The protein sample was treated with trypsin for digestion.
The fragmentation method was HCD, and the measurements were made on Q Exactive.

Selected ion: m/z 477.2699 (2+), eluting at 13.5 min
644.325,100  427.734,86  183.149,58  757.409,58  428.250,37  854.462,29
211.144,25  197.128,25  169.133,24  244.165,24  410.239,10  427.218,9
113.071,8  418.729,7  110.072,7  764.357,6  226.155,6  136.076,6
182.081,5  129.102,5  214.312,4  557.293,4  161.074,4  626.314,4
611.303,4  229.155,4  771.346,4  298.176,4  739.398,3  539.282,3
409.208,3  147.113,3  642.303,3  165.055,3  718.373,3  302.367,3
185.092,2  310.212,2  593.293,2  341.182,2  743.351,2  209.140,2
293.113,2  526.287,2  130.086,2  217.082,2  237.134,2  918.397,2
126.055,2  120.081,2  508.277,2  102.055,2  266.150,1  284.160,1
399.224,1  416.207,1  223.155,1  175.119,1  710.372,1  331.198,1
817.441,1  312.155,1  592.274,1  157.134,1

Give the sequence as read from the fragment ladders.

Precursor m/z 477.2699, charge 2+, neutral mass 952.525 Da.

The y-ion series, read from the C-terminus, with a start of 19.018 (water plus a proton):
y1 147.113: +128.095 = K
y2 244.165: +97.052 = P
y3 331.198: +87.033 = S
y4 428.250: +97.052 = P
y5 557.293: +129.043 = E
y6 644.325: +87.032 = S
y7 757.409: +113.084 = L/I
y8 854.462: +97.053 = P
From the last y ion to the intact peptide (MH+): 99.07 = V

Reading from the N-terminal end, the b series starts at a proton (1.007):
b2 197.128: +196.121 = a gap that fits P + V (order open)
b3 310.212: +113.084 = L/I
b5 526.287: +216.075 = a gap that fits D + T, or E + S (order open)
b7 710.372: +184.085 = a gap that fits P + S (order open)
Interval from the last b ion to the full peptide (MH+ less H2O): 225.15 = a gap that fits K + P (order open)

Peptide matched to the spectrum: VPISEPSPK, computed mass 952.523 Da. The ladders do not distinguish L from I.

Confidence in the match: 0.99
Fragment assignments: 147.113 = y1 | 244.165 = y2 | 331.198 = y3 | 428.250 = y4 | 557.293 = y5 | 644.325 = y6 | 757.409 = y7 | 854.462 = y8 | 427.734 = y8²⁺ | 197.128 = b2 | 310.212 = b3 | 526.287 = b5 | 710.372 = b7 | 129.102 = y1-H2O | 130.086 = y1-NH3 | 226.155 = y2-H2O | 410.239 = y4-H2O | 539.282 = y5-H2O | 626.314 = y6-H2O | 739.398 = y7-H2O | 418.729 = y8-H2O²⁺ | 508.277 = b5-H2O | 169.133 = a2 | 183.149 = int(PI-CO) | 185.092 = int(PS) | 211.144 = int(PI) | 217.082 = int(SE) | 298.176 = int(PIS) | 427.218 = int(PISE) | 611.303 = int(PISEPS) | 102.055 = imm. E